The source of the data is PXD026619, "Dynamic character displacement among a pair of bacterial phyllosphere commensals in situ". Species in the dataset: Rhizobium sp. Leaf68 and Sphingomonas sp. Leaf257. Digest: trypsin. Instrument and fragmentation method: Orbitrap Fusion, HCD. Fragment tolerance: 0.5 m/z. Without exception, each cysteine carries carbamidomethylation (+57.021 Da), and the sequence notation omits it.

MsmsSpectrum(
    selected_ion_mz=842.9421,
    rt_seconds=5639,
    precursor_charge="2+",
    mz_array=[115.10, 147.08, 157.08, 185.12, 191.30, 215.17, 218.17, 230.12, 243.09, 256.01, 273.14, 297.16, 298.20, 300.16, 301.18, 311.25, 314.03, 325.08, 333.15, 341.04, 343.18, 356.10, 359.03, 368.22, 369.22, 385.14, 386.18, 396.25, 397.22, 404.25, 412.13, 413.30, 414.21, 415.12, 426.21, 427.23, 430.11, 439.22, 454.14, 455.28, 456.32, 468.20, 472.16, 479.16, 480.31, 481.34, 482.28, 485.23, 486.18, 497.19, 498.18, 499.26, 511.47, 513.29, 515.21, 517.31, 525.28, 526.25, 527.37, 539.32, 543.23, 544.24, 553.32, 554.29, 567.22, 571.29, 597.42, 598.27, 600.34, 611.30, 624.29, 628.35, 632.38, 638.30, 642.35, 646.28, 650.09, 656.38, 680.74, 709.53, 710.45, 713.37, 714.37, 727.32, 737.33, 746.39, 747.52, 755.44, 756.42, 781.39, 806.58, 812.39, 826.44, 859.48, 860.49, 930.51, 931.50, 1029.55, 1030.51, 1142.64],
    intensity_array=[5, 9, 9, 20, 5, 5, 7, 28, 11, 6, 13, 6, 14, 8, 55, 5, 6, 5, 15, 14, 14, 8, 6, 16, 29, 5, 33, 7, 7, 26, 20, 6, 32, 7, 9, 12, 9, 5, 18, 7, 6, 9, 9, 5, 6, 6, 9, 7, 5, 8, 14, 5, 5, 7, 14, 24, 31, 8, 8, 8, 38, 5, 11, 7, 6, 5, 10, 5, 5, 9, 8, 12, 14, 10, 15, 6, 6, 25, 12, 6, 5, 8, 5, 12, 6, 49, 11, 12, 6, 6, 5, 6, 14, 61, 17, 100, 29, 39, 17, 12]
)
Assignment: GGDALELVAINDLADAK
P(correct): 99%
Alternatives: none
Modified residues: none; Formula: C72H121N19O27; Matched intensity: 59%; Cleavages seen: 15 of 16; Neutral mass: 1683.870 Da
Interpreted peaks:
b2 115.10
y1 147.08
y2 218.17
b3 230.12
a4 273.14
b4 301.18
y3 333.15
a5 or y4-18 386.18
b5-18 396.25
y4 404.25
b5 414.21
b5 M+1 415.12
a6 or y10^2+ 515.21
y5 517.31
b6-18 525.28
b6-18 M+1 526.25
b6 543.23
b6 M+1 544.24
a7 628.35
y6 632.38
b7-18 638.30
b7 656.38
b8-18 737.33
y7 746.39
y7 M+1 747.52
b8 755.44
b8 M+1 756.42
b9 826.44
y8 859.48
y8 M+1 860.49
y9 930.51
y9 M+1 931.50
y10 1029.55
y10 M+1 1030.51
y11 1142.64